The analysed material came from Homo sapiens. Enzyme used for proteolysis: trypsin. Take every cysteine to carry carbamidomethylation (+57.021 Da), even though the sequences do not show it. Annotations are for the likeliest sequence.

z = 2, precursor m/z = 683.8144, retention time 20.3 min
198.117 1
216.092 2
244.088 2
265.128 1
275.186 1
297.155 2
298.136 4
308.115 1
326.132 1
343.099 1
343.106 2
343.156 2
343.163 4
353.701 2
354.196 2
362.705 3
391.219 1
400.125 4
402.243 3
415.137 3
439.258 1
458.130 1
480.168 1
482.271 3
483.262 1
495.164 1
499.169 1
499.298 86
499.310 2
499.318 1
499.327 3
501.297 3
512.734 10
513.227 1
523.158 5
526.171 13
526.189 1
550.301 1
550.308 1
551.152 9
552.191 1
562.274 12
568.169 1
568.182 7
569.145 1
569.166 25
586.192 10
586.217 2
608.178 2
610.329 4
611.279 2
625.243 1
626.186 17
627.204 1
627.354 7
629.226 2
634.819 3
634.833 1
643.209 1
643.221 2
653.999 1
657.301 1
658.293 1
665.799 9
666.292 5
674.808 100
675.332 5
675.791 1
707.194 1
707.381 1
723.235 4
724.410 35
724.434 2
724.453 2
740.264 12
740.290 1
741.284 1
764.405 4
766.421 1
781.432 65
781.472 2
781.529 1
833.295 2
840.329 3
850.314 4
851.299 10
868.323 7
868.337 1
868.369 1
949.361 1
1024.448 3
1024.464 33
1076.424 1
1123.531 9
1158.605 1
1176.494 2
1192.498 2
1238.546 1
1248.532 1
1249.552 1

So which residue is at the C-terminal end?
Arginine (R).

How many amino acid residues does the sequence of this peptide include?
The peptide is 11 residues long.

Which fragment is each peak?
y3 +QVR (402.243), y4 +P (499.298), y5 +Q (627.354), y6 +P (724.410), y6(2+) (362.705), y7 +G (781.432), y7(2+) (391.219), y8 +Y(ph) (1024.464), y8(2+) (512.734), y9 +V (1123.531), y9(2+) (562.274), y10 +D (1238.546), b2 +QD (244.088), b3 +V (343.163), b4 +Y(ph) (586.192), b5 +G (643.209), b6 +P (740.264), b7 +Q (868.323), b10 +PQV (1192.498), y4-NH3 (482.271), y5-NH3 (610.329), y6-NH3 (707.381), y6-NH3(2+) (354.196), y7-NH3 (764.405), y10-NH3(2+) (611.279), b3-NH3 (326.132), b4-H2O (568.182), b4-NH3 (569.166), b5-NH3 (626.186), b6-NH3 (723.235), b7-H2O (850.314), b7-NH3 (851.299), b9-NH3 (1076.424), a7 (840.329), parent-H3PO4(2+) (634.819), parent-H2O(2+) (674.808), internal VY(ph) (343.106), internal VY(ph)G (400.125), internal DVY(ph) (458.130), internal Y(ph)GPQ (526.171), internal PQPQV (550.301)

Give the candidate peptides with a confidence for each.
QDVY(ph)GPQPQVR [99%]